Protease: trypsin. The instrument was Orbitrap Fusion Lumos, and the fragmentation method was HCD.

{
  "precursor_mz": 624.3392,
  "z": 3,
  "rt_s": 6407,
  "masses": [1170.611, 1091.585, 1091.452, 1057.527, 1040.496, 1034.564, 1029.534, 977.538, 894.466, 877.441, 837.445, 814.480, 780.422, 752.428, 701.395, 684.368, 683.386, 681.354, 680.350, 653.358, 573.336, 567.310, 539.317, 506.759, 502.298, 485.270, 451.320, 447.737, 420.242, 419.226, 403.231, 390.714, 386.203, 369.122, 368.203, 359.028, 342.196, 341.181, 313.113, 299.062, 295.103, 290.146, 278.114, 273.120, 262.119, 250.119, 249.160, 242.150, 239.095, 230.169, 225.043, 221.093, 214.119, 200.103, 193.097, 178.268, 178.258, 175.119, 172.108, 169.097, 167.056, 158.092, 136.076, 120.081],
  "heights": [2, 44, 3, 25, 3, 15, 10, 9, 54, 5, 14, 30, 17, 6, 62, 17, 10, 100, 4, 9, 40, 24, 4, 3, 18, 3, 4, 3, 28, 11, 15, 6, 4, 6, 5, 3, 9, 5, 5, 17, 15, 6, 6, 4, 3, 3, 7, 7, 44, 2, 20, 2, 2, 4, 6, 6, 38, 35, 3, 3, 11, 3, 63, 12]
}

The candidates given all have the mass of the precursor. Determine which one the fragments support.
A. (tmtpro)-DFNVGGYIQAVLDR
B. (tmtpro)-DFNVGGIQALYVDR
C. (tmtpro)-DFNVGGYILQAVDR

(A)
Matching b and y ions: 18 for A, 11 for B and 15 for C.

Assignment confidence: 99%
Fragment matches: 120.081 -> immonium F | 136.076 -> immonium Y | 158.092 -> y1-NH3 | 172.108 -> internal QA-CO | 175.119 -> y1 | 193.097 -> internal GY-CO | 200.103 -> internal QA | 214.119 -> internal NV | 221.093 -> internal GY | 242.150 -> internal IQ | 262.119 -> internal FN | 273.120 -> y2-NH3 | 278.114 -> internal GGY | 290.146 -> y2 | 342.196 -> y6-H2O^2 | 386.203 -> y3-NH3 | 403.231 -> y3 | 420.242 -> b1 | 485.270 -> y4-NH3 | 502.298 -> y4 | 539.317 -> a2 | 567.310 -> b2 | 573.336 -> y5 | 653.358 -> a3 | 681.354 -> b3 | 683.386 -> y6-H2O | 684.368 -> y6-NH3 | 701.395 -> y6 | 752.428 -> a4 | 780.422 -> b4 | 814.480 -> y7 | 837.445 -> b5 | 877.441 -> b6-NH3 | 894.466 -> b6 | 977.538 -> y8 | 1029.534 -> a7 | 1034.564 -> y9 | 1040.496 -> b7-NH3 | 1057.527 -> b7 | 1091.585 -> y10 | 1170.611 -> b8